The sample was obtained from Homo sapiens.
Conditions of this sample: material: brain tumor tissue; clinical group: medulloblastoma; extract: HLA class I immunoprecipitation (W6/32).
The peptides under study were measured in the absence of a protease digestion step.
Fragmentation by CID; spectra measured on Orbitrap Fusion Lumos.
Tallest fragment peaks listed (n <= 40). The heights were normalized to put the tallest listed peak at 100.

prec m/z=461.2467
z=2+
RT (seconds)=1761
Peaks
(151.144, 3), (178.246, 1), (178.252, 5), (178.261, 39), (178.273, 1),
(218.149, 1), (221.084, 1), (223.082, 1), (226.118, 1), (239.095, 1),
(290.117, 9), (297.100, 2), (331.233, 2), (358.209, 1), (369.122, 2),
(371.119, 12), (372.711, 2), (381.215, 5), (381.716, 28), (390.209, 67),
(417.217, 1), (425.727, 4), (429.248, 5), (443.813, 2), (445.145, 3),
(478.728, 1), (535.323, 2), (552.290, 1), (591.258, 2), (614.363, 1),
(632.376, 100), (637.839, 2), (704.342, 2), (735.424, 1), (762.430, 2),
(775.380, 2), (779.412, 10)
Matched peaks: [(218.149, "y2+ +AK"), (331.233, "y3+ +I"), (535.323, "y5+ +GF"), (632.376, "y6+ +P"), (779.412, "y7+ +M(ox)"), (390.209, "y7++"), (425.727, "y8++ +A"), (290.117, "b3+ +AAM(ox)"), (591.258, "b6+ +PGF"), (704.342, "b7+ +I"), (775.380, "b8+ +A"), (358.209, "y7-CH4SO++"), (417.217, "y8-NH3++"), (226.118, "b3-CH4SO+"), (429.248, "prec-CH4SO++")]
Candidate: AAM(ox)PGFIAK
Estimated confidence: 99%
Formula: C42H68N10O11S
Calculated mass: 920.4790 Da
Share of listed intensity explained: 65%
Bonds covered: 7 of 8
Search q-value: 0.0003
Source protein: DNA polymerase kappa (POLK, Q9UBT6)
Organism: Homo sapiens